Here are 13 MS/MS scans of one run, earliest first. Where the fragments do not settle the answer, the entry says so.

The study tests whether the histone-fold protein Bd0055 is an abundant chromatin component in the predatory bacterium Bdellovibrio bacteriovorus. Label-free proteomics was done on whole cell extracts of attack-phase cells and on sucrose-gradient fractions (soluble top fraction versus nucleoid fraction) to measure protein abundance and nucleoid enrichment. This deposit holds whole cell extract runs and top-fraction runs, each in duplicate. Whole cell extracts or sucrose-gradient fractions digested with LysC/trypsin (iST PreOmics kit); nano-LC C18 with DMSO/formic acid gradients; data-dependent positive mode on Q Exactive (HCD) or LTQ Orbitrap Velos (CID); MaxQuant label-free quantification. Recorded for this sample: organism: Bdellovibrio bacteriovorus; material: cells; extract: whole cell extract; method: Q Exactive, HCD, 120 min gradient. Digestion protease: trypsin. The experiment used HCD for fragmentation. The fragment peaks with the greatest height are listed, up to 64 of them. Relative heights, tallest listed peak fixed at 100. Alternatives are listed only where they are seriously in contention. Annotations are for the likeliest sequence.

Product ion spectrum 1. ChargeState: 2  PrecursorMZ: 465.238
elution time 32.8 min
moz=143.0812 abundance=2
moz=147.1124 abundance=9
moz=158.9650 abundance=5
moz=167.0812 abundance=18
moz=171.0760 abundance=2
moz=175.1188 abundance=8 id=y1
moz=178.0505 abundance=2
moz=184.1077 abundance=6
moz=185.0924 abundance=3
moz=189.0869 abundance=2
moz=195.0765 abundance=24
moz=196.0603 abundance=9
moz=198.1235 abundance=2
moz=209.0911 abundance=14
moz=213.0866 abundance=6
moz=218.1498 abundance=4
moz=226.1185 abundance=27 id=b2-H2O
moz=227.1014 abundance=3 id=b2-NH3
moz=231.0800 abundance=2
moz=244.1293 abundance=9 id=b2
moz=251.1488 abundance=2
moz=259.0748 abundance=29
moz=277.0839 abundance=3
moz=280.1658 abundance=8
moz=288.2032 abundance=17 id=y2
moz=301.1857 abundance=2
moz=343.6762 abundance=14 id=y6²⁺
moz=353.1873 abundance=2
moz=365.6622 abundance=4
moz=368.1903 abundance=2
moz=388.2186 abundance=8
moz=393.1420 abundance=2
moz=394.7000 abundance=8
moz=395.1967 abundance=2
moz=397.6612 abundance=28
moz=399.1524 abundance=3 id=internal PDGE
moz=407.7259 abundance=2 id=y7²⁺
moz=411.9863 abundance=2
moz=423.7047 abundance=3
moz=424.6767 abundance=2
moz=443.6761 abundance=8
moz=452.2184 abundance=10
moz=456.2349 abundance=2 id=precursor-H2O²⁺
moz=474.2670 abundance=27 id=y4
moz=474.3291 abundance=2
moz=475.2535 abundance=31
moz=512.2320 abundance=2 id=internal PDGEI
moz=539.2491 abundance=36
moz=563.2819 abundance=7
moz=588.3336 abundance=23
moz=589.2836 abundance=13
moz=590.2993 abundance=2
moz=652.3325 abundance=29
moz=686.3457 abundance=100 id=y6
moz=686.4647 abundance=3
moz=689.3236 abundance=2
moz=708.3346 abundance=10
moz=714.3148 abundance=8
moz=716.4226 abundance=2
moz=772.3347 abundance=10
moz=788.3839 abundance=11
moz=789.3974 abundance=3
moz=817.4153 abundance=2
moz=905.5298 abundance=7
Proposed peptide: DKPDGEIR
Chance of being right: 90%

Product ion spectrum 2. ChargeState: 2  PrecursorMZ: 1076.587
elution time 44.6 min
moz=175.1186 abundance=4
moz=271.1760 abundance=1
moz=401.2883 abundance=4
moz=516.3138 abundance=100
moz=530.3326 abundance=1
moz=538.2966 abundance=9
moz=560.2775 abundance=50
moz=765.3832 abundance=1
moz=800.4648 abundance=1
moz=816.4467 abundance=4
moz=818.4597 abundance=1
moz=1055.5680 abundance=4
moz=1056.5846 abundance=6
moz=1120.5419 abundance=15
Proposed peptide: unknown

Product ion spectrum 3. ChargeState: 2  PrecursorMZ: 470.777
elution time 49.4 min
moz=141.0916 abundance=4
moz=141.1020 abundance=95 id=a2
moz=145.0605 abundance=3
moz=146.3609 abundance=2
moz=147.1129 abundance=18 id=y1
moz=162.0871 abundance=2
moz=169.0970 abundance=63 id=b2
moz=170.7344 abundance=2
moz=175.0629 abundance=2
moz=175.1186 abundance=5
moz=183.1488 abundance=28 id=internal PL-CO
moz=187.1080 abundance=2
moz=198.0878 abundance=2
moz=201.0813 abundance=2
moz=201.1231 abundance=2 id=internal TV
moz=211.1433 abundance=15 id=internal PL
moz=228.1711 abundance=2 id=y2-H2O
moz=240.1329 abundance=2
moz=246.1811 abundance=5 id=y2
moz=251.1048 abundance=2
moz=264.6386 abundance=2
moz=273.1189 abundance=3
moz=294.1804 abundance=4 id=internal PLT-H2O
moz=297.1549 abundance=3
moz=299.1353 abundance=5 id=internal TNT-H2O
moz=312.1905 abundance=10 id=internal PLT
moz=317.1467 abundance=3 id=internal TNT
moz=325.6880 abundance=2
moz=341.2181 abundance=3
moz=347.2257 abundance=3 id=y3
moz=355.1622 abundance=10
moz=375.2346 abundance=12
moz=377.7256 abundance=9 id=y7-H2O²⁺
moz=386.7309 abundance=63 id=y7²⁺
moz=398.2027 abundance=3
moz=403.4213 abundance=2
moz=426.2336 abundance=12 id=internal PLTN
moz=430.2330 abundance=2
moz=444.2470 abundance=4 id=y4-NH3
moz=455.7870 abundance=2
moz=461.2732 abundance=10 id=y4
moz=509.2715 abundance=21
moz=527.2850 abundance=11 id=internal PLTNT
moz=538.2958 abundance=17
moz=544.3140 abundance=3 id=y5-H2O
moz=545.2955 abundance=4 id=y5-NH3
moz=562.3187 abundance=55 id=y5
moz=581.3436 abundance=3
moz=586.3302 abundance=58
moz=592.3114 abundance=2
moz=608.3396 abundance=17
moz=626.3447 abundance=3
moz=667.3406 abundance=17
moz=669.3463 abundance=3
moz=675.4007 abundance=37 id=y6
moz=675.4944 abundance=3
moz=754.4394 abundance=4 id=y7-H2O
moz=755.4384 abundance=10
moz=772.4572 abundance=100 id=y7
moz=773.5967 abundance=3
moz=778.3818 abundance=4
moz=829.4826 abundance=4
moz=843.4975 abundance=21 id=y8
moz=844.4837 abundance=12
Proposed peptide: PAPLTNTVK
Chance of being right: 90%

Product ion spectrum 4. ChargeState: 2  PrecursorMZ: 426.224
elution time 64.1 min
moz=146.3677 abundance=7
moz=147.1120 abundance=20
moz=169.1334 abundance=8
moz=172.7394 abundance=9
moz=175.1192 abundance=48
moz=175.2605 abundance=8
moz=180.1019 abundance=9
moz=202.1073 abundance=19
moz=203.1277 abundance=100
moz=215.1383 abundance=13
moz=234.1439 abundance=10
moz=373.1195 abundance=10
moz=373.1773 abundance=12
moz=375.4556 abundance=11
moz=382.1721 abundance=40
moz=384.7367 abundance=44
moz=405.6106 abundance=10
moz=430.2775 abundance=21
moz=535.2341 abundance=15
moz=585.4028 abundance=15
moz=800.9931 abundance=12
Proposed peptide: no confident match

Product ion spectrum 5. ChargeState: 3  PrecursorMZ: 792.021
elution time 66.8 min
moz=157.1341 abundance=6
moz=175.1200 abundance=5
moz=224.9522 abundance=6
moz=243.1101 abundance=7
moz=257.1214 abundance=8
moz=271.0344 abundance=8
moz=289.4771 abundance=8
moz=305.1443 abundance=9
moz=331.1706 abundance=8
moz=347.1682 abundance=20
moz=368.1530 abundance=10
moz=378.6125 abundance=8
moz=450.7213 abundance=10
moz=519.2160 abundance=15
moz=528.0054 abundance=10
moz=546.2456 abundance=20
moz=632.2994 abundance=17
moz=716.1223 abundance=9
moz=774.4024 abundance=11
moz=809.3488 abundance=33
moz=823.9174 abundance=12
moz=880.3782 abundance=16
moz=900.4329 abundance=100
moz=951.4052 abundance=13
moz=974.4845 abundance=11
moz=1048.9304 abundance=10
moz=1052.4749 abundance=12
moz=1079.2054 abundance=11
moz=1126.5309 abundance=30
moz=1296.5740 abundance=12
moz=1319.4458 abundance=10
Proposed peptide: unidentified

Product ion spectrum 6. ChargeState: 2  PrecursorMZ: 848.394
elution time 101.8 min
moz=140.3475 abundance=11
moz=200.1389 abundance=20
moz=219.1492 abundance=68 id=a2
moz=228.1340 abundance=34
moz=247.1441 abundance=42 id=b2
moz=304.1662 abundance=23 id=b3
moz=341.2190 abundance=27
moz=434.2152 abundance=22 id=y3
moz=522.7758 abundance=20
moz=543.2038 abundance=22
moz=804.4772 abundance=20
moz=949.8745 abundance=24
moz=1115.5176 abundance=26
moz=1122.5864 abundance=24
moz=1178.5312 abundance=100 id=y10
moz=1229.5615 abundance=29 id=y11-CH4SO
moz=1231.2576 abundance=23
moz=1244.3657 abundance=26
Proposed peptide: FVGVDPSANM(ox)LDVC(cam)R
Chance of being right: 85%
Also possible: something else (15%)

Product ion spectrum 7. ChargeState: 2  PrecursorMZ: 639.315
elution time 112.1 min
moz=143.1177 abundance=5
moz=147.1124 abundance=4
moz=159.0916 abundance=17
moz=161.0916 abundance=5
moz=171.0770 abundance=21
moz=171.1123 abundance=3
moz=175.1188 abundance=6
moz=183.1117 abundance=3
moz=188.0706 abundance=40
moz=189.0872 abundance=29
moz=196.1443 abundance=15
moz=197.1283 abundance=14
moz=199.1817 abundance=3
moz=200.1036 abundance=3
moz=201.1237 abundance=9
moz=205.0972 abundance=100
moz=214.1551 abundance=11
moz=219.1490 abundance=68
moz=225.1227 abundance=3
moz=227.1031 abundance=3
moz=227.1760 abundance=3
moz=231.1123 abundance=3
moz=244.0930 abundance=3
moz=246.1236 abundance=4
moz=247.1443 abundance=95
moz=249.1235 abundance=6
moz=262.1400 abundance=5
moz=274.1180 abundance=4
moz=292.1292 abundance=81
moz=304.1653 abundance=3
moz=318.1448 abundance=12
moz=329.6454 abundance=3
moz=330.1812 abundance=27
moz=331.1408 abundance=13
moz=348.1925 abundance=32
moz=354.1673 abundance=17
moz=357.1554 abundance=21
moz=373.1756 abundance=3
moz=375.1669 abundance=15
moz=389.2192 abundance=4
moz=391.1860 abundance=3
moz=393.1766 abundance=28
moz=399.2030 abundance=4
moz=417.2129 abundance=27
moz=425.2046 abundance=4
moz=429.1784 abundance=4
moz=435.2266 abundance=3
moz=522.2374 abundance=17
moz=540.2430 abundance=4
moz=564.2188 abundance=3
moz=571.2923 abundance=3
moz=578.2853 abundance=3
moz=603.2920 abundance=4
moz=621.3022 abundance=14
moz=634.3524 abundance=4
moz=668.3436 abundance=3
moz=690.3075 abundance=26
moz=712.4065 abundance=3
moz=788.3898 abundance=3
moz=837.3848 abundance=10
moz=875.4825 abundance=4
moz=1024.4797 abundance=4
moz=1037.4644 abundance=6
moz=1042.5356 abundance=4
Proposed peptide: none found

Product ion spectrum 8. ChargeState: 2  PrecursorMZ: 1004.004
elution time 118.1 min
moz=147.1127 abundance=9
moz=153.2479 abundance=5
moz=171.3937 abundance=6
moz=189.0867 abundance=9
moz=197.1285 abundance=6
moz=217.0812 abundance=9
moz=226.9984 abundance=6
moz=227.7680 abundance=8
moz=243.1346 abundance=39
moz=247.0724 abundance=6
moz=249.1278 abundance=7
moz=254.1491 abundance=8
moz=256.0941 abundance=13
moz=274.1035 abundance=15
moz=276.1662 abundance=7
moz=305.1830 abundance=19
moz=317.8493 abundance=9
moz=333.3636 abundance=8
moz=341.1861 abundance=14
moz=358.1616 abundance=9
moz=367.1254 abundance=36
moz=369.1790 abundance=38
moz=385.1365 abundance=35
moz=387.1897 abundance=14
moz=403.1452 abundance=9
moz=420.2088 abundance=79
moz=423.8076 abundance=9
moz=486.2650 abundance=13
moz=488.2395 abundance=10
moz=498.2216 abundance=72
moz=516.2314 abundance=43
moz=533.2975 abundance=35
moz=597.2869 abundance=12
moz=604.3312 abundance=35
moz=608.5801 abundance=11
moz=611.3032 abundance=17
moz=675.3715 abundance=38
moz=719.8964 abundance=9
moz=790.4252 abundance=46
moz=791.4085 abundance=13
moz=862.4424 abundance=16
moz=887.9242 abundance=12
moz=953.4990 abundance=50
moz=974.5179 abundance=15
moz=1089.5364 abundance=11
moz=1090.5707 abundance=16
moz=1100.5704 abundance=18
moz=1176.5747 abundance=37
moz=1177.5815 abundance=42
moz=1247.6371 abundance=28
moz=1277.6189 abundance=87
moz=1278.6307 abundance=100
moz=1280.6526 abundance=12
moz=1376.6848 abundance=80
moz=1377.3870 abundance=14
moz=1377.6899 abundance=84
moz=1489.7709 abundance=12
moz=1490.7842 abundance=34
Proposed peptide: unidentified

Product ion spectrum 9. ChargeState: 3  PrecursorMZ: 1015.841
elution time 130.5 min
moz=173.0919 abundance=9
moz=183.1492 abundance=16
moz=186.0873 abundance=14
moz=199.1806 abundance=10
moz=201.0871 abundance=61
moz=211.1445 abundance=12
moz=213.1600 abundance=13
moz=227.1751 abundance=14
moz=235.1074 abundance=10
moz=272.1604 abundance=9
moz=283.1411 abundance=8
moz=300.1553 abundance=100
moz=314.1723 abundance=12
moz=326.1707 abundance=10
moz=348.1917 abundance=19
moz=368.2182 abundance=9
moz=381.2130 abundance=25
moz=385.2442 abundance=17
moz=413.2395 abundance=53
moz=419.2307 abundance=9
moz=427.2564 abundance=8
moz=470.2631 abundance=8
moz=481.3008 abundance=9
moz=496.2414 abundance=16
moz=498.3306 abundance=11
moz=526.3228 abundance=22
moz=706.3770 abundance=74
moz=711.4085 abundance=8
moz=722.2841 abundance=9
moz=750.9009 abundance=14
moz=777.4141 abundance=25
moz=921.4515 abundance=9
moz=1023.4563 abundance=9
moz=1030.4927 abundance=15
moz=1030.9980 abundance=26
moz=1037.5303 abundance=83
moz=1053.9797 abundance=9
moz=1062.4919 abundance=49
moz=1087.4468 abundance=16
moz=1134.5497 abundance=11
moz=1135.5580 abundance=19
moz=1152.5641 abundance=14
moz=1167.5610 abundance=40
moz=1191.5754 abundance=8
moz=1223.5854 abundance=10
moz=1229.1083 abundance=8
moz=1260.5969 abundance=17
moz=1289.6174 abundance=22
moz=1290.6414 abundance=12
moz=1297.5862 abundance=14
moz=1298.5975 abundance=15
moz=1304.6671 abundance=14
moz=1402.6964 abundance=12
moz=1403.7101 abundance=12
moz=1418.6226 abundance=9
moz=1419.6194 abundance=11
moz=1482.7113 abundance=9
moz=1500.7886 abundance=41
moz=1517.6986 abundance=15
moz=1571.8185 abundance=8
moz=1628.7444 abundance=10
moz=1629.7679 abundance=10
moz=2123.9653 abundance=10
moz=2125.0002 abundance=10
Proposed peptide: unidentified

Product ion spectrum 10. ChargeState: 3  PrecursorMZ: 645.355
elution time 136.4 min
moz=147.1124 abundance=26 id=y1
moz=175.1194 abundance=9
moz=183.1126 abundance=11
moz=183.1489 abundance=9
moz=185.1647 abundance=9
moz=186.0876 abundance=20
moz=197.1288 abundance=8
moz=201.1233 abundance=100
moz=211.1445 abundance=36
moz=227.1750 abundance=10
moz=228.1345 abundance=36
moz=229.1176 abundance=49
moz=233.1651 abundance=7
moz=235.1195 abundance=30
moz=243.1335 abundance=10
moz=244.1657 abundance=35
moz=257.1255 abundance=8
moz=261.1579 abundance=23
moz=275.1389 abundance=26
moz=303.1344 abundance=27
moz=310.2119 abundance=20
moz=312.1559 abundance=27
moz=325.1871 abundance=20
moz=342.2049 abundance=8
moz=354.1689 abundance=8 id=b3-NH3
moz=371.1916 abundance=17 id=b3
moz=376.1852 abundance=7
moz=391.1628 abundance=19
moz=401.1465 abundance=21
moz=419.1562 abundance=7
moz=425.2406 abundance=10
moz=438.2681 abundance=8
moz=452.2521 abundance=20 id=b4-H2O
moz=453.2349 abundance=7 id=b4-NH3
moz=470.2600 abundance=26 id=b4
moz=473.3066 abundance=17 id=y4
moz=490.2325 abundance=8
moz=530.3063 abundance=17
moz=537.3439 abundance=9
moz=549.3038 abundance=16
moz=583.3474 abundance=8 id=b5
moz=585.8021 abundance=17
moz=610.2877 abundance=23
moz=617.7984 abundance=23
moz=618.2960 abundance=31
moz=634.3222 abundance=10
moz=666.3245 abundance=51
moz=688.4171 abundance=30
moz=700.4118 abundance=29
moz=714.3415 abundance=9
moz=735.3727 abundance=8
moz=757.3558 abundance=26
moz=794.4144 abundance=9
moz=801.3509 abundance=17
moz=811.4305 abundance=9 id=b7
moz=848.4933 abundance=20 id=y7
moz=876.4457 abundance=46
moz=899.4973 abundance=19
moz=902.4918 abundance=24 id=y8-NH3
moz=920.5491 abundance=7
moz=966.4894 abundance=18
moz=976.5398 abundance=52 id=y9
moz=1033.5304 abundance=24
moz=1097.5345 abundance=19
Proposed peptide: QEIVLNNFGADFLNIVK
Chance of being right: 85%
Also possible: something else (15%)

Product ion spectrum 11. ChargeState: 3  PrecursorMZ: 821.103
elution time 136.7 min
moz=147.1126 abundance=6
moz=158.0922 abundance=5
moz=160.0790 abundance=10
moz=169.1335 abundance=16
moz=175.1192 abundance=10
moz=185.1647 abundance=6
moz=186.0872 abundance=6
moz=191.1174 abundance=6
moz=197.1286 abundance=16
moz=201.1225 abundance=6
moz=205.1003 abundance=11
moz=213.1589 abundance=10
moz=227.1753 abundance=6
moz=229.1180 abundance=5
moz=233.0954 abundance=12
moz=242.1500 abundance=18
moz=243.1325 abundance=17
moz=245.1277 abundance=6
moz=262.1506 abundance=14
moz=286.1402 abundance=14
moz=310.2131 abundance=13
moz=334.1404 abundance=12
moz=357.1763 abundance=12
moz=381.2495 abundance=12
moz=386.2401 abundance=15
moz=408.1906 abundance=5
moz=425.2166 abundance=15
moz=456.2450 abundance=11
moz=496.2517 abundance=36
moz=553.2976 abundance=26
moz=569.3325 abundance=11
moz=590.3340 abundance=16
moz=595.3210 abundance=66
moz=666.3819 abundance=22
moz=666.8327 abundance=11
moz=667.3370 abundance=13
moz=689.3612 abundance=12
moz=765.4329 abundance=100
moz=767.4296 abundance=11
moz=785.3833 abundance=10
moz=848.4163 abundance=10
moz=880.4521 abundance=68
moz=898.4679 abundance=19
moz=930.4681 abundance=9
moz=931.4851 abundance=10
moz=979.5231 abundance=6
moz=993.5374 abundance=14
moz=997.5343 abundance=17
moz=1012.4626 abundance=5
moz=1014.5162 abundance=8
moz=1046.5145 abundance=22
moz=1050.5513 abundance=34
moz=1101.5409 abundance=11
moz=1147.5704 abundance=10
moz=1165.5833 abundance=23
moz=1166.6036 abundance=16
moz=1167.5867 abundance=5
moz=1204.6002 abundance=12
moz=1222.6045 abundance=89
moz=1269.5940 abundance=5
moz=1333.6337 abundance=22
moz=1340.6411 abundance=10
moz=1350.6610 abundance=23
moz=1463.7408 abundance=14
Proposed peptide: not identified

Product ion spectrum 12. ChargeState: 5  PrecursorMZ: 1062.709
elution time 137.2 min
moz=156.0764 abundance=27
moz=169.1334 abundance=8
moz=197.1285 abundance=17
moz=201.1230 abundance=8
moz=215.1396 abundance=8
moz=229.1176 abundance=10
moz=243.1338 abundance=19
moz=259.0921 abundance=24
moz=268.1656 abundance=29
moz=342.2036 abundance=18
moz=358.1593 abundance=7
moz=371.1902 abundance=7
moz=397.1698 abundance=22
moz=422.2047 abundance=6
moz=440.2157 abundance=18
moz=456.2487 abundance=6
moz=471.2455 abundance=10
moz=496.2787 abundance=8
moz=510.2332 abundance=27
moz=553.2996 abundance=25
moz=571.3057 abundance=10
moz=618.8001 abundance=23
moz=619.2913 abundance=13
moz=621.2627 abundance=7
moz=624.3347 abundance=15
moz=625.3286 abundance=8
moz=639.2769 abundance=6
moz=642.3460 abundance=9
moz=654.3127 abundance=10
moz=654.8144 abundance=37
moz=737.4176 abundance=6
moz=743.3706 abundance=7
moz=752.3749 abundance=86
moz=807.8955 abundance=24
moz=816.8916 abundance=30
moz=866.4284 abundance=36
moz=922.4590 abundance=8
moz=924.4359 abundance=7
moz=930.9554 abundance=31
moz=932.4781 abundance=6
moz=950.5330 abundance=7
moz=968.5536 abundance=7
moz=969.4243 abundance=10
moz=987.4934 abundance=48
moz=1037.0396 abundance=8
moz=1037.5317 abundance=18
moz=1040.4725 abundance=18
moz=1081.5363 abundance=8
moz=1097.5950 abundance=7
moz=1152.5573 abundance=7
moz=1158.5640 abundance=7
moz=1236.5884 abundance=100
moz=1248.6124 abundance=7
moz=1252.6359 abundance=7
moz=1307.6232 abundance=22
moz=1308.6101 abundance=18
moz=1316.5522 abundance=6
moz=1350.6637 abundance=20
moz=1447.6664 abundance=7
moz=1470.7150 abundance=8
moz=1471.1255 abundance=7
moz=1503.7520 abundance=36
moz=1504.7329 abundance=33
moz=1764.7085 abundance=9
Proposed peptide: no peptide assigned

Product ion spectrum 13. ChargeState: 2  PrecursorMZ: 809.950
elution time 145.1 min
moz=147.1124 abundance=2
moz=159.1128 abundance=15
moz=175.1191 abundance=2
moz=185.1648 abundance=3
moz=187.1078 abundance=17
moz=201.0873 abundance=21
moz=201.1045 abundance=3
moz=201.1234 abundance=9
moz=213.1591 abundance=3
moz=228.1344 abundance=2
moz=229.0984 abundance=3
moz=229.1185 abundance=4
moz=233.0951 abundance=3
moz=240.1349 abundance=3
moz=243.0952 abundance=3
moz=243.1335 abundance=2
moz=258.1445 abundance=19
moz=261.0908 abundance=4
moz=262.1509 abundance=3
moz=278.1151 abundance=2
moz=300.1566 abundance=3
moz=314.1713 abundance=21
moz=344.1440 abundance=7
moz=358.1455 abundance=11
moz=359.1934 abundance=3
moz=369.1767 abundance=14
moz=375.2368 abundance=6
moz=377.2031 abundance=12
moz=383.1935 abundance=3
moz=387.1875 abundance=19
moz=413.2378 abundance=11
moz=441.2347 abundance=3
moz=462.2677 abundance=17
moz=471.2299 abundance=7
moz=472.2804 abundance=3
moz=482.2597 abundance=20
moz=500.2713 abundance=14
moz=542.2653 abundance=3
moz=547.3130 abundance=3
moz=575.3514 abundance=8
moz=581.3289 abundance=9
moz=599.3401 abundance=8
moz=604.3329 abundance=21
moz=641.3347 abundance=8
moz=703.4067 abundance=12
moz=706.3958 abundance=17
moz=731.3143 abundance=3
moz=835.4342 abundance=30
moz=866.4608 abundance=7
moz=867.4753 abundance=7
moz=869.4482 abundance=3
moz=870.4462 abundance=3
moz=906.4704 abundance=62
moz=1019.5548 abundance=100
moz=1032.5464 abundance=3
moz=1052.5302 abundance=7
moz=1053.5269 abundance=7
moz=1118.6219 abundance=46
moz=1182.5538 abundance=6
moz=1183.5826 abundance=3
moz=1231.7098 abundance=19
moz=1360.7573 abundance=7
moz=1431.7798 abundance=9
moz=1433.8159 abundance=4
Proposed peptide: none found